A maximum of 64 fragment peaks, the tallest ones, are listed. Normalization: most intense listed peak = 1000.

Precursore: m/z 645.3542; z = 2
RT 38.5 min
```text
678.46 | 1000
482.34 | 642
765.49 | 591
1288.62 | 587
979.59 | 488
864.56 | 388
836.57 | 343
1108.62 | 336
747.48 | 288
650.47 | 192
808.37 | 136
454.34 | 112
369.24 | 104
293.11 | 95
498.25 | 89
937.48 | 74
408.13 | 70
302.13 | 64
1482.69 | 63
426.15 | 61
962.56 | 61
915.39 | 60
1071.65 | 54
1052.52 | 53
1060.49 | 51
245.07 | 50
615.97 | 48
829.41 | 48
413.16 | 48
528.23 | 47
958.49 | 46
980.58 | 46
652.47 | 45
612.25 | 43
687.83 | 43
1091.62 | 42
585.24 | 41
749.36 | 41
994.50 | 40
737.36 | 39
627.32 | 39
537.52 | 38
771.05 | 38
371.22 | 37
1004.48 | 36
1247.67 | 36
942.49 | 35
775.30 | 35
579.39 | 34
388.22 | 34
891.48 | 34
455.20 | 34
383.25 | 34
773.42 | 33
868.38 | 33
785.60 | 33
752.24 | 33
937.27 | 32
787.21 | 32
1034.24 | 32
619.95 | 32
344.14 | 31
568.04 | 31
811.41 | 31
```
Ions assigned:
- y3 +DEY, 426.15
- y5 +SV, 612.25
- y7 +PV, 808.37
- b4, 482.34
- b5 +P, 579.39
- b6 +V, 678.46
- b7 +S, 765.49
- b7++, 383.25
- b8 +V, 864.56
- b9 +D, 979.59
- b10 +E, 1108.62
- y2-H2O, 293.11
- y3-H2O, 408.13
- b7-H2O, 747.48
- b9-NH3, 962.56
- a4, 454.34
- a6, 650.47
- a8, 836.57
- internal-DE, 245.07
- internal-SVD, 302.13
- internal-PVSVD, 498.25
- b9 iso1, 980.58
Match: RVILPVSVDEY (0.99)
Modifications: none
Molecular formula: C59H96N14O18
Monoisotopic mass: 1288.7027 Da
Precursor error: -6.9 ppm
Intensity explained: 69%
Cleavages seen: 7 of 10
Protein's organism: Homo sapiens

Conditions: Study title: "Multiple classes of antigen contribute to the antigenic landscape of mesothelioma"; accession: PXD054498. The sample originates from Homo sapiens. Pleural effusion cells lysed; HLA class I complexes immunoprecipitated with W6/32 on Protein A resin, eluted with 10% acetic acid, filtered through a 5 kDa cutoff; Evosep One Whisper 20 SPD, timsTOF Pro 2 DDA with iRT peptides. Experimental condition: material: pleural effusion cells; clinical group: epithelioid malignant pleural mesothelioma; extract: HLA class I peptides (W6/32 immunoprecipitation). Digestion protocol: none (no protease). Spectra were acquired on Bruker Daltonics timsTOF series.